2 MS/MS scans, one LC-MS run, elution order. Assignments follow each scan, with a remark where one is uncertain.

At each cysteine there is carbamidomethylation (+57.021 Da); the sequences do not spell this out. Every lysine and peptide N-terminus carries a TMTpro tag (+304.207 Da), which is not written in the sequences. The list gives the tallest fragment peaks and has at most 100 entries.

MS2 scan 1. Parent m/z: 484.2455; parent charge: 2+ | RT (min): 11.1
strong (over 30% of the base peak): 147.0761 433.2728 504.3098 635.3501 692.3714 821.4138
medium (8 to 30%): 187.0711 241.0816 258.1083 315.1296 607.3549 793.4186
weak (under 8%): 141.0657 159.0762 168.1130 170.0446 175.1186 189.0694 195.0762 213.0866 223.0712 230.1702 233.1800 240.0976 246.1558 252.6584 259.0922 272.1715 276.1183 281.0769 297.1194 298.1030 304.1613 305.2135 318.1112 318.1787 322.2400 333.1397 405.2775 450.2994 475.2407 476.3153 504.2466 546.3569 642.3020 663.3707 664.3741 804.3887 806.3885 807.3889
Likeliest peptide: none found

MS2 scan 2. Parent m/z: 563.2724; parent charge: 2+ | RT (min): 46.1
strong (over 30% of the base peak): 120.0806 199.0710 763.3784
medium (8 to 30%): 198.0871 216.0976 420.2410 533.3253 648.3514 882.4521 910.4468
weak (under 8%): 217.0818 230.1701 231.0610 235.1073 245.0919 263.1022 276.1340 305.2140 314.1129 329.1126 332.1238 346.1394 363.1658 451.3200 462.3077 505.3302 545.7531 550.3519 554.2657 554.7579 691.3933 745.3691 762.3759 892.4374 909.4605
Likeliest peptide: no confident match

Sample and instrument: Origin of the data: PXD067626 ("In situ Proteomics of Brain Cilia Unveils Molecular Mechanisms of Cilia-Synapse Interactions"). The sample comes from Mus musculus. Sample details: extract: streptavidin-enriched biotinylated proteins; fraction: fraction 1. Proteolysis was carried out with trypsin. Fragmentation: HCD.